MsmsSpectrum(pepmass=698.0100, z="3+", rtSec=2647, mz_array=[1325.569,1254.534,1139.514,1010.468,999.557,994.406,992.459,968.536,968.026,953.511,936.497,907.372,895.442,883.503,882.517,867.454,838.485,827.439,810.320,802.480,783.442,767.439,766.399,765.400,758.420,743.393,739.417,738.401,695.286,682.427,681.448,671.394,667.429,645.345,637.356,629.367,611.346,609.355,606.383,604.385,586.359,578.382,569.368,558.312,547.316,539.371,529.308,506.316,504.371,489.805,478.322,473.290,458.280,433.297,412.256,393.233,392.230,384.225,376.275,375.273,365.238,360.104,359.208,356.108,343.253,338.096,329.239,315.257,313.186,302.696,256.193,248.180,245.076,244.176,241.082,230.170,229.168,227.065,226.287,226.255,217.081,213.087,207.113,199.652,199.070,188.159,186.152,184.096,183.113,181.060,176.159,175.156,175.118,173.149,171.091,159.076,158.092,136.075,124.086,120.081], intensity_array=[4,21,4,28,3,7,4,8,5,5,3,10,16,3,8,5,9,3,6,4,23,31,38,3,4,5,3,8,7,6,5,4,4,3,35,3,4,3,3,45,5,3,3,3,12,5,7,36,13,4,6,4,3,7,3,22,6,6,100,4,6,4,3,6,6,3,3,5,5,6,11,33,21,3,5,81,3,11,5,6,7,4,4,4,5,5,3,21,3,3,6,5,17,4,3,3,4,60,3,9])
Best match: [+229.1629]-YLMEEDEDAYK[+100.0160]K[+229.1629] [good, 90%]
Modified residues: a TMT 6/10/11-plex tag on the N-terminus, succinylation on K11 and a TMT 6/10/11-plex tag on K12 | Chemical formula: C87[13C]8H144N16[15N]2O32S | Calculated mass: 2091.0124 Da | Precursor mass error: -2.0 ppm | Matched intensity: 56% | Cleavages seen: 11 of 11 | Protein: Large ribosomal subunit protein uL18 (RPL5, P46777) | Protein's organism: Homo sapiens | Measured neutral mass: 2091.008 Da
Peak assignments: 136.075 immonium Y, 217.081 int(ED-CO), 227.065 int(ED-H2O), 230.170 tag ion, 245.076 int(ED), 302.696 y2 2+, 360.104 int(DED), 365.238 a1, 376.275 y1, 384.225 y3 2+, 393.233 b1, 478.322 a2, 506.316 b2, 604.385 y2, 609.355 a3, 637.356 b3, 738.401 a4, 766.399 b4, 838.485 y4, 895.442 b5, 953.511 y5, 992.459 b6-H2O, 1010.468 b6, 1139.514 b7, 1254.534 b8, 1325.569 b9

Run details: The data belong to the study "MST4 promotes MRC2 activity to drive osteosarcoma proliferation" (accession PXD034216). Species sampled: Homo sapiens. Cleavage enzyme: trypsin. Measured on Orbitrap Fusion (HCD).